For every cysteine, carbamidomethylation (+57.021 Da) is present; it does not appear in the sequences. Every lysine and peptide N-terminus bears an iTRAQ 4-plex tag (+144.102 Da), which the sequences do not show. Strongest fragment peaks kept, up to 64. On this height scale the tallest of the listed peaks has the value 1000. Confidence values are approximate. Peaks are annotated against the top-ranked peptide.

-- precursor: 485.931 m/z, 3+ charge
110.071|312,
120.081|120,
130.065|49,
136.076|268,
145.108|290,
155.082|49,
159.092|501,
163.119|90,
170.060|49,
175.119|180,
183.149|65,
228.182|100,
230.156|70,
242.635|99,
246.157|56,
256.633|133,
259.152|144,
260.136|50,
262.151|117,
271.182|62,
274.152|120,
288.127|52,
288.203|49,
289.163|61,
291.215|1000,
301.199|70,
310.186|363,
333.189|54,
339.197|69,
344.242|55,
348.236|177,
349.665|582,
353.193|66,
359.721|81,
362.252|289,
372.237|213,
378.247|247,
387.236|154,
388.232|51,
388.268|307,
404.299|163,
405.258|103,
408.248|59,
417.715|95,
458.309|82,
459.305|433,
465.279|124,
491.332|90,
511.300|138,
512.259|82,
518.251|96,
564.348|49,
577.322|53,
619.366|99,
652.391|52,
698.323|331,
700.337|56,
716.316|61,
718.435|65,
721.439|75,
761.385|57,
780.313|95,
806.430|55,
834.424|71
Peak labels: y1 +K = 291.215 | y2 +A = 362.252 | y3 +P = 459.305 | y3++ = 230.156 | b1 +E = 274.152 | b3 +TH = 512.259 | b3++ = 256.633 | b5 +AD = 698.323 | b5++ = 349.665 | y2-H2O = 344.242 | a1 = 246.157 | imm H = 110.071 | imm W = 159.092 | intact tag = 145.108
Sequence: ETHADLWPAK, probability 0.99
Cleavages seen: 6 of 9
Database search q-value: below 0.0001
Protein: Coatomer subunit beta' (Copb2, O55029)
Measured neutral mass: 1454.771 Da

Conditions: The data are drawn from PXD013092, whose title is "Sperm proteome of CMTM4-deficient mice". The sample derives from Mus musculus. Sample conditions: material: sperm; itraq mix: Cmtm4 knockout and wild type. Digestion was done with trypsin. MS used: Q Exactive.